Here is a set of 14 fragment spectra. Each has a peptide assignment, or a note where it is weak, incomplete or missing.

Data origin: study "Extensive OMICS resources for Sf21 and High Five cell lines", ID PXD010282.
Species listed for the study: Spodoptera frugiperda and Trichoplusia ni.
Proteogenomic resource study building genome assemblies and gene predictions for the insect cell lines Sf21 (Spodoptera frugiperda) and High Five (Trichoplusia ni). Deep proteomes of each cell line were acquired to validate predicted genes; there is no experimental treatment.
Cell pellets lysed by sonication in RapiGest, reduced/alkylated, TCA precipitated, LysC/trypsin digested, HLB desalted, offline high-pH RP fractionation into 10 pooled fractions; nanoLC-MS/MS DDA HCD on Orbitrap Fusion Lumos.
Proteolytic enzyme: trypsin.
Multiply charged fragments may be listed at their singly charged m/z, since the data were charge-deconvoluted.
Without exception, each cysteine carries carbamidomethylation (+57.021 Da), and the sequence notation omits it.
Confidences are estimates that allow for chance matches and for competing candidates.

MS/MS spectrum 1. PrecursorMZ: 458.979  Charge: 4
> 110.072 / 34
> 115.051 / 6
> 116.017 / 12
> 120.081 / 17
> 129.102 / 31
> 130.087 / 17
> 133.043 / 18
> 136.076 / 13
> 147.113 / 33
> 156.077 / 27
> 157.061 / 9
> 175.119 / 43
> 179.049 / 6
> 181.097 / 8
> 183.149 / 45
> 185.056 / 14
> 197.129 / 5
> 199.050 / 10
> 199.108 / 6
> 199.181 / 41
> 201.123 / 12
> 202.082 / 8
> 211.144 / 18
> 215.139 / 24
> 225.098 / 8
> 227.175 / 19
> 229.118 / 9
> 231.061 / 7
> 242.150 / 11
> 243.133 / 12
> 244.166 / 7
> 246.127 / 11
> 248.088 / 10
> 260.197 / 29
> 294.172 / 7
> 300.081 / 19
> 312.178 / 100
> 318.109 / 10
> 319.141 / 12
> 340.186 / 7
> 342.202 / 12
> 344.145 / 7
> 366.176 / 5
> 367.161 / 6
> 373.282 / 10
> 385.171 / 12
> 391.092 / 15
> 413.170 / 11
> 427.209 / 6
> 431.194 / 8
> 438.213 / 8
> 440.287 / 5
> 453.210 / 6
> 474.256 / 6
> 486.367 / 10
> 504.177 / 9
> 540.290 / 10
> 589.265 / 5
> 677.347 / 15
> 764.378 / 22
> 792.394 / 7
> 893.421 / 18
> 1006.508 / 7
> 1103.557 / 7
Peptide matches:
1) LLN(+0.98)DCLPLESHLDHR (98%)
Mods: deamidation on N3
Calculated mass: 1831.8887 Da
Fragment annotation: 175.119 [y1] | 312.178 [y2] | 427.209 [y3] | 540.290 [y4] | 677.347 [y5] | 764.378 [y6] | 893.421 [y7] | 1006.508 [y8] | 1103.557 [y9] | 227.175 [b2] | 342.202 [b3] | 438.213 [y7-18^2+] | 199.181 [a2] | 340.186 [internal PLE] | 344.145 [internal LN(+0.98)D] | 366.176 [internal HLD] | 391.092 [internal N(+0.98)DC] | 453.210 [internal SHLD] | 504.177 [internal LN(+0.98)DC] | 110.072 [immonium H] | 133.043 [immonium C(cam)]

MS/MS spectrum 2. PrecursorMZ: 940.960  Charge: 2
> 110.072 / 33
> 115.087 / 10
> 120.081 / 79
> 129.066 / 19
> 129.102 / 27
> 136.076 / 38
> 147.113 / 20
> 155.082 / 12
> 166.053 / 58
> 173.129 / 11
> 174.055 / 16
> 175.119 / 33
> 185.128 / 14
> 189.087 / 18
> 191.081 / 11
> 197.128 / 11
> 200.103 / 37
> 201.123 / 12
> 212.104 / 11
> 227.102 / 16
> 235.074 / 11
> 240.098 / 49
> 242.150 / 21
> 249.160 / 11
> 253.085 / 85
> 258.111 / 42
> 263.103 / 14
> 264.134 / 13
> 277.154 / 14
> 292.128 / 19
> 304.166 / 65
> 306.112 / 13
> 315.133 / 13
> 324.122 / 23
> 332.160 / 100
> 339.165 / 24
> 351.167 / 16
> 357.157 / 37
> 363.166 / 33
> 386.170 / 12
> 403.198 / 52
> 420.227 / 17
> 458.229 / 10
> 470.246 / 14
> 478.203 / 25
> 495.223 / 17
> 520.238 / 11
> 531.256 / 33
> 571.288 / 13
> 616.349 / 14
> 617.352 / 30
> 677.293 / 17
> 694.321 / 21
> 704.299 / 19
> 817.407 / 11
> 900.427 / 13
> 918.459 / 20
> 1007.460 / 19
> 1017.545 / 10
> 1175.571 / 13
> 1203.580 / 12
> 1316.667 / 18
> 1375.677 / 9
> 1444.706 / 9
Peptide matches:
1) GVFPEPQHDPVIQIASM(+15.99) (98%)
Mods: oxidation on M17
Calculated mass: 1879.9138 Da
Specificity: one end was not made by the enzyme
Fragment annotation: 166.053 [y1] | 253.085 [y2] | 324.122 [y3] | 304.166 [b3] | 1007.460 [b9] | 1203.580 [b11] | 1316.667 [b12] | 189.087 [y2-64] | 235.074 [y2-18] | 306.112 [y3-18] | 495.223 [b9-18^2+] | 129.102 [a2] | 478.203 [internal PQHD] | 704.299 [internal PEPQHD] | 110.072 [immonium H] | 120.081 [immonium F]

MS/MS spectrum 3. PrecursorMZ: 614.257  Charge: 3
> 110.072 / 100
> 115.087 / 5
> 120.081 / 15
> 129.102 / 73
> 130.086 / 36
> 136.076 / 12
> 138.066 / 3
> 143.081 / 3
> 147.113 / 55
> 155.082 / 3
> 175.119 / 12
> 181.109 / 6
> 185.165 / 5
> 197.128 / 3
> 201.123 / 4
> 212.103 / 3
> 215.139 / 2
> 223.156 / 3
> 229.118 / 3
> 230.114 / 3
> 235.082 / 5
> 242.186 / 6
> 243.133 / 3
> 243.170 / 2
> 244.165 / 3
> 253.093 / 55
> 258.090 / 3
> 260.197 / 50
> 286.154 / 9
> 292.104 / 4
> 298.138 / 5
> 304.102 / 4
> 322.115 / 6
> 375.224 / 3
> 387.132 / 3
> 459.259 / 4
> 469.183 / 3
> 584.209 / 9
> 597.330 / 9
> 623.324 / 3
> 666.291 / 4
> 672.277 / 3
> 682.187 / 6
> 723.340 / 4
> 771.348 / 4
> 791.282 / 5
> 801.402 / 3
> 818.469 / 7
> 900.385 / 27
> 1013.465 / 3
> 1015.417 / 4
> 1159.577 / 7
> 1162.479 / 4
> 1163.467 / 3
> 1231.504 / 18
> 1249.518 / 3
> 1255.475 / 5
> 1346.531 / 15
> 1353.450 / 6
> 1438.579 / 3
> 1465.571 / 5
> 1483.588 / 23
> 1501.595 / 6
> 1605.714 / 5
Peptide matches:
1) HDS(+79.97)FDERPCEIDLK (98%)
Mods: phosphorylation on S3
Calculated mass: 1839.7499 Da
Fragment annotation: 147.113 [y1] | 260.197 [y2] | 375.224 [y3] | 1159.577 [y9] | 253.093 [b2] | 682.187 [b5] | 1353.450 [b10] | 791.282 [b12^2+] | 129.102 [y1-18] | 130.086 [y1-17] | 242.186 [y2-18] | 243.170 [y2-17] | 1605.714 [y13-98] | 235.082 [b2-18] | 322.115 [b3-98] | 469.183 [b4-98] | 584.209 [b5-98] | 1255.475 [b10-98] | 1483.588 [b12-98] | 201.123 [internal ID-28] | 215.139 [internal EI-28] | 229.118 [internal ID] | 243.133 [internal EI] | 258.090 [internal PC] | 387.132 [internal PCE] | 110.072 [immonium H] | 120.081 [immonium F]

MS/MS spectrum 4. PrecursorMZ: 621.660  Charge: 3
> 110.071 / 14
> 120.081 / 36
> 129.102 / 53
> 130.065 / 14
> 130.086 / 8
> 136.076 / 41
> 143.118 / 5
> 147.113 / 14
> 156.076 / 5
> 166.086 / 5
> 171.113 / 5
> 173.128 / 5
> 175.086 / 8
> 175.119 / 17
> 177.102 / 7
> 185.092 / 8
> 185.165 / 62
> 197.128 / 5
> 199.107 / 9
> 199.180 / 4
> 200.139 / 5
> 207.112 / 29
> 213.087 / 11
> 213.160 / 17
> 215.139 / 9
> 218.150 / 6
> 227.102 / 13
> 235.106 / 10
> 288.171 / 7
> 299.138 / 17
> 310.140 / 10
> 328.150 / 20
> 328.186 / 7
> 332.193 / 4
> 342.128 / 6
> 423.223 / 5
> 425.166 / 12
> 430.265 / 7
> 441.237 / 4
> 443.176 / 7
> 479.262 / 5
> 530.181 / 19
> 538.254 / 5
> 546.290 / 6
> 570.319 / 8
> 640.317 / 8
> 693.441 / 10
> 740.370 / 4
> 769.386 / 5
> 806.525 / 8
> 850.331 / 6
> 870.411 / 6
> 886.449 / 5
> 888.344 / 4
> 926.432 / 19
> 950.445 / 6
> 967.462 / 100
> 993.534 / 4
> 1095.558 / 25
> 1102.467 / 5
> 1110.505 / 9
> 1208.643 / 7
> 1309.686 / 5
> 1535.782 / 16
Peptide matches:
1) LVDPETLKPTEFQW(+3.99)R (85%)
Mods: oxidation to kynurenine on W14
Calculated mass: 1861.9574 Da
Fragment annotation: 175.119 [y1] | 640.317 [y4] | 870.411 [y6] | 967.462 [y7] | 1095.558 [y8] | 1208.643 [y9] | 1309.686 [y10] | 1535.782 [y12] | 213.160 [b2] | 328.186 [b3] | 185.165 [a2] | 310.140 [internal PET-18] | 328.150 [internal PET] | 342.128 [internal DPE] | 441.237 [internal PETL] | 443.176 [internal DPET] | 120.081 [immonium F]

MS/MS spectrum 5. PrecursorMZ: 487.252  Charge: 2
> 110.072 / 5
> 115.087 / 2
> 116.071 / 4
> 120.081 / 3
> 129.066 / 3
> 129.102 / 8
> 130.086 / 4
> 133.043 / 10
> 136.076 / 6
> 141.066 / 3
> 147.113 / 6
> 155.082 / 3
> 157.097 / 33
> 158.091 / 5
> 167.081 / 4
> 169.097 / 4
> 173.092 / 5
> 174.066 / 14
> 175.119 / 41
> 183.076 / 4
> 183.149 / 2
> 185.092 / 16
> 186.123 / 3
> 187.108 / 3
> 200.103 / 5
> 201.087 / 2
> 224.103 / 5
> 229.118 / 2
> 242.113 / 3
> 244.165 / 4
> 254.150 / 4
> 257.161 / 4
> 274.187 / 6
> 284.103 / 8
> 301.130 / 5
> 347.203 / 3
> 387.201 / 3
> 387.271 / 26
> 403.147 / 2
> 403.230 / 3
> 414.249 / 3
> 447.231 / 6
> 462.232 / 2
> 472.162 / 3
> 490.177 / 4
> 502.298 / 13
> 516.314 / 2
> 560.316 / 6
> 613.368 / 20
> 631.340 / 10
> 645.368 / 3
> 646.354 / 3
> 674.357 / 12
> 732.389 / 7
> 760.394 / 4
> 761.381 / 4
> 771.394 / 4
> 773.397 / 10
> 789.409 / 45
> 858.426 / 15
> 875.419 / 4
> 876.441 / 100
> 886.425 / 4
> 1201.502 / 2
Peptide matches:
1) PSGTEDIVR (99%)
Mods: none
Calculated mass: 972.4876 Da
Fragment annotation: 175.119 [y1] | 274.187 [y2] | 387.271 [y3] | 502.298 [y4] | 631.340 [y5] | 732.389 [y6] | 789.409 [y7] | 876.441 [y8] | 185.092 [b2] | 242.113 [b3] | 158.091 [y1-17] | 257.161 [y2-17] | 771.394 [y7-18] | 858.426 [y8-18] | 167.081 [b2-18] | 224.103 [b3-18] | 157.097 [a2] | 229.118 [internal DI] | 403.147 [internal GTED]

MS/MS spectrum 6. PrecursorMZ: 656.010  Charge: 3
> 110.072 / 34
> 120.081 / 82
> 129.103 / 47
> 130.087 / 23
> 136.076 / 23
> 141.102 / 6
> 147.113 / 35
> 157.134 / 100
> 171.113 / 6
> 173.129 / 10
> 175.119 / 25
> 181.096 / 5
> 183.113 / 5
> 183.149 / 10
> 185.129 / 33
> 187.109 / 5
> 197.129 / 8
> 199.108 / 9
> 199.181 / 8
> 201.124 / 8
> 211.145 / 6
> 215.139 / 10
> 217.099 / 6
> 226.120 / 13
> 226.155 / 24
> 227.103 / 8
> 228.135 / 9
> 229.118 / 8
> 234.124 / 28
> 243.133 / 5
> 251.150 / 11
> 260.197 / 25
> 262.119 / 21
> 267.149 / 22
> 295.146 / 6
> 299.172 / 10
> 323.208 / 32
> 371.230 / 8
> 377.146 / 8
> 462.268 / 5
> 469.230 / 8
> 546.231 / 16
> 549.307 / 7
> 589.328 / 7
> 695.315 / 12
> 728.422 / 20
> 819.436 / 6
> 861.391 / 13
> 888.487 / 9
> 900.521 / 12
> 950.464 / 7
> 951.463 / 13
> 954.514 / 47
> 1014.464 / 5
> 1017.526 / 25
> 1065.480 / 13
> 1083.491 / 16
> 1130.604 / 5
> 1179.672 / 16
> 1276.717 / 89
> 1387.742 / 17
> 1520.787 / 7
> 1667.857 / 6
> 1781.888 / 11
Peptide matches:
1) ALNFDEPPKPEPIEEIK (99%)
Mods: none
Calculated mass: 1965.0095 Da
Specificity: one end was not made by the enzyme
Fragment annotation: 147.113 [y1] | 260.197 [y2] | 728.422 [y6] | 954.514 [y8] | 1179.672 [y10] | 1276.717 [y11] | 1520.787 [y13] | 1667.857 [y14] | 1781.888 [y15] | 185.129 [b2] | 299.172 [b3] | 129.103 [y1-18] | 130.087 [y1-17] | 371.230 [y3-18] | 1387.742 [y12-18] | 157.134 [a2] | 183.149 [internal PI-28] | 199.108 [internal EP-28] | 211.145 [internal PI] | 215.139 [internal IE-28] | 226.155 [internal PK] | 227.103 [internal EP] | 228.135 [internal LN] | 234.124 [internal NF-28] | 243.133 [internal IE] | 262.119 [internal NF] | 323.208 [internal PPK] | 377.146 [internal NFD] | 469.230 [internal EPIE] | 549.307 [internal PPKPE] | 120.081 [immonium F]

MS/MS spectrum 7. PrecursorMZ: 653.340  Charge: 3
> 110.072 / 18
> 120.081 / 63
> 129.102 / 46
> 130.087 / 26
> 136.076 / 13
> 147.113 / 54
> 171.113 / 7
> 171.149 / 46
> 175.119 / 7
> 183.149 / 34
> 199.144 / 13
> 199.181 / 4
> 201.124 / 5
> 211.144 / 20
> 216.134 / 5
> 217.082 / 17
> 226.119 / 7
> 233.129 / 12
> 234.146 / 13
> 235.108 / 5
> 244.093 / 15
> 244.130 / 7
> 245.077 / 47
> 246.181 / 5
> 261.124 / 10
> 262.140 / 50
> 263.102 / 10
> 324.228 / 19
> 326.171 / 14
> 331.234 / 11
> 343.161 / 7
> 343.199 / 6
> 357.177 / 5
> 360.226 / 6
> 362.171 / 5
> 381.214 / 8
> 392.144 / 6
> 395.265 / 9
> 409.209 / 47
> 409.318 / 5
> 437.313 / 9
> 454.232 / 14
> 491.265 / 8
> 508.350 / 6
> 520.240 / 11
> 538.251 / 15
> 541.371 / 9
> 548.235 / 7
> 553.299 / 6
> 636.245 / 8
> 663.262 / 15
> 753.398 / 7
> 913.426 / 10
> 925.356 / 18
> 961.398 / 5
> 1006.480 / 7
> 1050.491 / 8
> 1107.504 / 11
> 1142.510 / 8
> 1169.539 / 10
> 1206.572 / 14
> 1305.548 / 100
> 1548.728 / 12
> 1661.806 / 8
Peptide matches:
1) VVPLDQVVGHCYVMNVK picked at isotope +1 (99%)
Mods: only the fixed ones
Calculated mass: 1955.9961 Da
Fragment annotation: 147.113 [y1] | 246.181 [y2] | 360.226 [y3] | 491.265 [y4] | 753.398 [y6] | 913.426 [y7] | 1050.491 [y8] | 1107.504 [y9] | 1206.572 [y10] | 1548.728 [y13] | 1661.806 [y14] | 199.144 [b2] | 129.102 [y1-18] | 130.087 [y1-17] | 343.199 [y3-17] | 171.149 [a2] | 326.171 [internal PLD] | 343.161 [internal DQV] | 357.177 [internal LDQ] | 454.232 [internal PLDQ] | 553.299 [internal PLDQV] | 110.072 [immonium H] | 136.076 [immonium Y]

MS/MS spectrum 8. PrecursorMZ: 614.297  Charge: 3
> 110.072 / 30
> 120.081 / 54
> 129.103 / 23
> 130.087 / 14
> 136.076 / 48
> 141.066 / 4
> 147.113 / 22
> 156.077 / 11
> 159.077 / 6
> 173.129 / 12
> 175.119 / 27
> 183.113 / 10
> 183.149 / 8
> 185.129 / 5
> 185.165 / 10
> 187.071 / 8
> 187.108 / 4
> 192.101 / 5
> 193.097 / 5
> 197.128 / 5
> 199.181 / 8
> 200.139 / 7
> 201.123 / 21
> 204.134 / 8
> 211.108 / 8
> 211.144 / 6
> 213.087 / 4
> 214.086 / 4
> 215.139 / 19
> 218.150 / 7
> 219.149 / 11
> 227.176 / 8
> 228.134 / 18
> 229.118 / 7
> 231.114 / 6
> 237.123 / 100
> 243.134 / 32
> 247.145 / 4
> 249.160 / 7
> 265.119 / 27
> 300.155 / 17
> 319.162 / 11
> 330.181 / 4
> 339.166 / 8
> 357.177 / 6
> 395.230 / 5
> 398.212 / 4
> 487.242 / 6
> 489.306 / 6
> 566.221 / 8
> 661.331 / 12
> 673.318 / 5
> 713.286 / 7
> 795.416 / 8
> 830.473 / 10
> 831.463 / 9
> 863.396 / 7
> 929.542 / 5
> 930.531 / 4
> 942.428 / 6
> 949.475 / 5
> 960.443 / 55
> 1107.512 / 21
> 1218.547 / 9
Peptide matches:
1) TYLEVQFPSDHEFTK (99%)
Mods: none
Calculated mass: 1839.8679 Da
Specificity: one end was not made by the enzyme
Fragment annotation: 147.113 [y1] | 395.230 [y3] | 661.331 [y5] | 863.396 [y7] | 960.443 [y8] | 1107.512 [y9] | 265.119 [b2] | 129.103 [y1-18] | 130.087 [y1-17] | 942.428 [y8-18] | 1218.547 [y10-17] | 237.123 [a2] | 200.139 [internal VQ-28] | 201.123 [internal EV-28] | 211.108 [internal EV-18] | 215.139 [internal LE-28] | 228.134 [internal VQ] | 229.118 [internal EV] | 243.134 [internal LE] | 339.166 [internal EVQ-18] | 357.177 [internal EVQ] | 566.221 [internal PSDHE] | 713.286 [internal PSDHEF] | 110.072 [immonium H] | 120.081 [immonium F] | 136.076 [immonium Y]

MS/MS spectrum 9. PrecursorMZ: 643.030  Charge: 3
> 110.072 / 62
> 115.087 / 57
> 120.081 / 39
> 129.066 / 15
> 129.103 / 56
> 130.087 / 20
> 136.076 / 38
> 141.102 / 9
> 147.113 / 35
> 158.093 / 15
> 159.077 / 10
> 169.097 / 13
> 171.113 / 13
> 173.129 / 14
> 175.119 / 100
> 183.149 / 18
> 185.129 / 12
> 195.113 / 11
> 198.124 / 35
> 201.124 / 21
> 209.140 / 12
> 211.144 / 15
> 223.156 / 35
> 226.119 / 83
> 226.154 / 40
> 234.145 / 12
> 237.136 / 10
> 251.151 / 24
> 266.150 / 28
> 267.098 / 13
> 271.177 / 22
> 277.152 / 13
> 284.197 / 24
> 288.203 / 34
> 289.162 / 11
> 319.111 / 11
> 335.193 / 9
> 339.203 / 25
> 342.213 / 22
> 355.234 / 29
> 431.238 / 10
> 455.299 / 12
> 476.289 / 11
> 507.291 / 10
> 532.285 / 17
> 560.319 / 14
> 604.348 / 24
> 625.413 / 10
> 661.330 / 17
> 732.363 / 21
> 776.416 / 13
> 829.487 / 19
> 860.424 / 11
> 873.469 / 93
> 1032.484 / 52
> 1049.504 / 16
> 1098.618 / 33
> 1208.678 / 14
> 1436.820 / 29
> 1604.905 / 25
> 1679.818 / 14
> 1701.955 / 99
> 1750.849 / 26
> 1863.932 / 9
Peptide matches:
1) PQPPAPLQPKPPTATATSK (90%)
Mods: none
Calculated mass: 1926.0575 Da
Fragment annotation: 147.113 [y1] | 234.145 [y2] | 335.193 [y3] | 776.416 [y8] | 873.469 [y9] | 1098.618 [y11] | 1436.820 [y14] | 1604.905 [y16] | 1701.955 [y17] | 226.119 [b2] | 129.103 [y1-18] | 130.087 [y1-17] | 198.124 [a2] | 266.150 [internal PPA] | 339.203 [internal PLQ] | 476.289 [internal PPAPL] | 507.291 [internal PAPLQ] | 604.348 [internal PPAPLQ]

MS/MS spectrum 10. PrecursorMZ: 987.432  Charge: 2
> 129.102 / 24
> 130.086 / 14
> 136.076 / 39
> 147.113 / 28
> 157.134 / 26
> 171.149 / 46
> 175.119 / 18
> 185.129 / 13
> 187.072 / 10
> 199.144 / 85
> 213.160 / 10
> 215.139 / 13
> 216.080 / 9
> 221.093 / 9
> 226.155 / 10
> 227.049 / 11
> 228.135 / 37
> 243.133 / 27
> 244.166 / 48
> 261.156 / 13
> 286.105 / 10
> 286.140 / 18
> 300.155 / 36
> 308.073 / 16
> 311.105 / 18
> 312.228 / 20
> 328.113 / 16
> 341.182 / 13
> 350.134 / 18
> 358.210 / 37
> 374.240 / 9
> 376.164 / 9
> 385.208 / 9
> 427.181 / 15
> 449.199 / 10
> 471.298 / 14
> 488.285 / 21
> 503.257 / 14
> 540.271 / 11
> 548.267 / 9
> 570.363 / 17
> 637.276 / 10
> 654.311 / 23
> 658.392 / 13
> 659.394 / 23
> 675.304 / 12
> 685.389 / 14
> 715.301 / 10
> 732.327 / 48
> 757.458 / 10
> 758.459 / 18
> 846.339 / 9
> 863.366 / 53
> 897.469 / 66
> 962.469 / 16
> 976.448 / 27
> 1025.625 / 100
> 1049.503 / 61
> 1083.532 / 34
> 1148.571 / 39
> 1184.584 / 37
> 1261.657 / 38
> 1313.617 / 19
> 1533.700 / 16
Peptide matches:
1) GAVADYM(+15.99)CLIMGGDNQNK picked at isotope +1 (90%)
Mods: oxidation on M7
Calculated mass: 1971.8489 Da
Fragment annotation: 147.113 [y1] | 261.156 [y2] | 503.257 [y4] | 675.304 [y6] | 732.327 [y7] | 863.366 [y8] | 976.448 [y9] | 228.135 [b3] | 129.102 [y1-18] | 130.086 [y1-17] | 715.301 [y7-17] | 846.339 [y8-17] | 136.076 [immonium Y]

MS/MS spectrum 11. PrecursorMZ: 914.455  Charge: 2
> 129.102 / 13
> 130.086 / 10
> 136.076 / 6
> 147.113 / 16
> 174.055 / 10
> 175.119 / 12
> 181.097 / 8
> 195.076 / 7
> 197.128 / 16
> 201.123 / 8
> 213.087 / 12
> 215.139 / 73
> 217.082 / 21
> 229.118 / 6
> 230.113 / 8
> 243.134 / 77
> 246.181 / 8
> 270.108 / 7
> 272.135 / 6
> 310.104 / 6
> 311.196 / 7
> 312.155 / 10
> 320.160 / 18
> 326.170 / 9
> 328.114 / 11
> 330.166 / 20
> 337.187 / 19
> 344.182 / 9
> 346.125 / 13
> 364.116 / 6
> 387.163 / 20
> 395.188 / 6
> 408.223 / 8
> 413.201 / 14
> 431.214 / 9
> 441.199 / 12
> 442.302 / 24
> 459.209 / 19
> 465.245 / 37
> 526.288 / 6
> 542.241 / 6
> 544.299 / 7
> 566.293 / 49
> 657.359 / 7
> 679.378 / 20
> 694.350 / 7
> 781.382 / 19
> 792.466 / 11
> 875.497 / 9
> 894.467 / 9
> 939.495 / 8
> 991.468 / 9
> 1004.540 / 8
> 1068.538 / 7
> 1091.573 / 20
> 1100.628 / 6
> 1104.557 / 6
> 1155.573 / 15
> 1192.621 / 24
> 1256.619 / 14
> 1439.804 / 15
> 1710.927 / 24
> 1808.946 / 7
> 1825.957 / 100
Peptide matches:
1) LETDLTSEM(+15.99)LLTGAW(+3.99)K (90%)
Mods: oxidation on M9 and oxidation to kynurenine on W15
Calculated mass: 1826.8972 Da
Fragment annotation: 147.113 [y1] | 337.187 [y2] | 408.223 [y3] | 465.245 [y4] | 566.293 [y5] | 679.378 [y6] | 792.466 [y7] | 939.495 [y8] | 1068.538 [y9] | 1155.573 [y10] | 1256.619 [y11] | 243.134 [b2] | 344.182 [b3] | 459.209 [b4] | 129.102 [y1-18] | 130.086 [y1-17] | 320.160 [y2-17] | 875.497 [y8-64] | 1004.540 [y9-64] | 1091.573 [y10-64] | 1192.621 [y11-64] | 326.170 [b3-18] | 441.199 [b4-18] | 215.139 [a2] | 431.214 [a4] | 201.123 [internal DL-28] | 217.082 [internal TD] | 229.118 [internal DL] | 230.113 [internal TGA] | 312.155 [internal TDL-18] | 328.114 [internal ETD-18] | 330.166 [internal TDL] | 346.125 [internal ETD] | 364.116 [internal SEM(+15.99)]

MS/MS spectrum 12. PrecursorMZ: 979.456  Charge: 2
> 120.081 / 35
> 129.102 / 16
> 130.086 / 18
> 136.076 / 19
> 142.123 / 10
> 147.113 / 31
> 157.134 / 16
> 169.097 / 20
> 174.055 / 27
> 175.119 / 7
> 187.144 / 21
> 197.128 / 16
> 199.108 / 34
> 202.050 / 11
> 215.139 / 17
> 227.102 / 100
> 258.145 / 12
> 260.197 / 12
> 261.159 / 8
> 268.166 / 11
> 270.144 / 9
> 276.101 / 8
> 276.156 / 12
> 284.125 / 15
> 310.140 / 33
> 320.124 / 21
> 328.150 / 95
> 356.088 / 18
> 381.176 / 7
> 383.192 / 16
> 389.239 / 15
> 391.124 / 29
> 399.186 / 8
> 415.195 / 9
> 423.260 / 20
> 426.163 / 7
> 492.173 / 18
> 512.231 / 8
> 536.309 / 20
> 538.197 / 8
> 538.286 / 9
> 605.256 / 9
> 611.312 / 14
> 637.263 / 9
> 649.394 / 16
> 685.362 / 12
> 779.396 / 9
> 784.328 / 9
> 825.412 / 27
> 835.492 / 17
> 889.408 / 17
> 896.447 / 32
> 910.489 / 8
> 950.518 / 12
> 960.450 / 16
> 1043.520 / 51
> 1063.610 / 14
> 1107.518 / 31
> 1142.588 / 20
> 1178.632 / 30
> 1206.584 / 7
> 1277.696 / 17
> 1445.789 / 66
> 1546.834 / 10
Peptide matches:
1) LTW(+31.99)GDFVFAGM(+15.99)FDYLK (50%)
2) LTW(+31.99)GDFVFAGM(+15.99)FDYIK (40%)
The I/L forms fit the peaks equally well.
Fragment annotation for the leading candidate: 147.113 [y1] | 260.197 [y2] | 423.260 [y3] | 538.286 [y4] | 685.362 [y5] | 889.408 [y7] | 960.450 [y8] | 1107.518 [y9] | 1206.584 [y10] | 215.139 [b2] | 605.256 [b5] | 129.102 [y1-18] | 130.086 [y1-17] | 825.412 [y7-64] | 896.447 [y8-64] | 1043.520 [y9-64] | 1142.588 [y10-64] | 197.128 [b2-18] | 415.195 [b3-18] | 187.144 [a2] | 276.101 [internal AGM(+15.99)] | 320.124 [internal GDF] | 391.124 [internal W(+31.99)GD] | 426.163 [internal FDY] | 492.173 [internal TW(+31.99)GD] | 538.197 [internal W(+31.99)GDF] | 120.081 [immonium F] | 136.076 [immonium Y]

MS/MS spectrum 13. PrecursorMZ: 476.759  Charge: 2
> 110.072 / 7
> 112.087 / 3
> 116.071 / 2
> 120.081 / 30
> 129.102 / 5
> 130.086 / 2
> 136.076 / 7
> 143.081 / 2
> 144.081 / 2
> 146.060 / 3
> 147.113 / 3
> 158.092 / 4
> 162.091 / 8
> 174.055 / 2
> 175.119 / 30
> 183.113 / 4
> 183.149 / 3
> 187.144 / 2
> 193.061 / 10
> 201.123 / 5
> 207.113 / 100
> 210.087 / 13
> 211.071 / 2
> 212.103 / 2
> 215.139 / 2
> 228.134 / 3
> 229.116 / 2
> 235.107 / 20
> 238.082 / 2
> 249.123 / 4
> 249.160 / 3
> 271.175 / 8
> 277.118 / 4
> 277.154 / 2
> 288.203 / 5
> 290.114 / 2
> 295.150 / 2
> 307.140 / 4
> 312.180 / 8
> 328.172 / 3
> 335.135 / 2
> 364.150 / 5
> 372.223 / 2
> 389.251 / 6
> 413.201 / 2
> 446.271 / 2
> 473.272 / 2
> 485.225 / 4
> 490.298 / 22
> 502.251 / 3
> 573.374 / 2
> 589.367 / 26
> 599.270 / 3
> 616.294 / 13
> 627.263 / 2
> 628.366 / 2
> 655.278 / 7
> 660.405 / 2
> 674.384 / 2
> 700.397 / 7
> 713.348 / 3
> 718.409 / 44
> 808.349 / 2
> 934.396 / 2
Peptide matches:
1) SFEVTTLR (99%)
Mods: none
Calculated mass: 951.5025 Da
Specificity: one end was not made by the enzyme
Fragment annotation: 175.119 [y1] | 288.203 [y2] | 389.251 [y3] | 490.298 [y4] | 589.367 [y5] | 718.409 [y6] | 235.107 [b2] | 364.150 [b3] | 158.092 [y1-17] | 271.175 [y2-17] | 372.223 [y3-17] | 473.272 [y4-17] | 700.397 [y6-18] | 207.113 [a2] | 183.113 [internal VT-18] | 187.144 [internal TL-28] | 201.123 [internal VT] | 215.139 [internal TL] | 249.123 [internal FE-28] | 277.118 [internal FE] | 112.087 [immonium R-17] | 120.081 [immonium F]

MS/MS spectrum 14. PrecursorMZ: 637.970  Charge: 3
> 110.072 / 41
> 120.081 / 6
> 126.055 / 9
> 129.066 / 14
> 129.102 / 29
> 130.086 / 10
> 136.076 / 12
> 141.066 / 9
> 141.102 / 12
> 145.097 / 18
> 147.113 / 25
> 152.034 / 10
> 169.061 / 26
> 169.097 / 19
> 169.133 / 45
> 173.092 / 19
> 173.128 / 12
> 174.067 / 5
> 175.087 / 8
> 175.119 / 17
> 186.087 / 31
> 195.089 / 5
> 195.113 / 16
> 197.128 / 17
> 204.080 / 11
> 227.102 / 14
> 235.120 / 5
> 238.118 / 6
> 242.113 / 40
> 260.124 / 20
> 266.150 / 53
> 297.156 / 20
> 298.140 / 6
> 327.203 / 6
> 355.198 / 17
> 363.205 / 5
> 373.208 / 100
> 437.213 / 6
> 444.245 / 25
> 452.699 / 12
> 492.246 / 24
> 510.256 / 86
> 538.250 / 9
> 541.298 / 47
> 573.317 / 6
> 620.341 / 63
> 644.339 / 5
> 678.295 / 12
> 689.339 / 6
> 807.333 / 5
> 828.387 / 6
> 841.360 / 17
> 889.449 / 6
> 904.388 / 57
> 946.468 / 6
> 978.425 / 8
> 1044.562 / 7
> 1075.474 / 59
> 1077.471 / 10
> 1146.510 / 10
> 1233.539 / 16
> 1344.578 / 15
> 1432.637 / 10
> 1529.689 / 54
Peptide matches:
1) GQPVPAQSAPHYMNNGSR picked at isotope +1 (99%)
Mods: none
Calculated mass: 1909.8853 Da
Fragment annotation: 175.119 [y1] | 678.295 [y6] | 841.360 [y7] | 978.425 [y8] | 1075.474 [y9] | 1146.510 [y10] | 1233.539 [y11] | 1432.637 [y13] | 1529.689 [y14] | 186.087 [b2] | 1344.578 [y12-17] | 169.061 [b2-17] | 297.156 [internal PAQ] | 110.072 [immonium H] | 136.076 [immonium Y]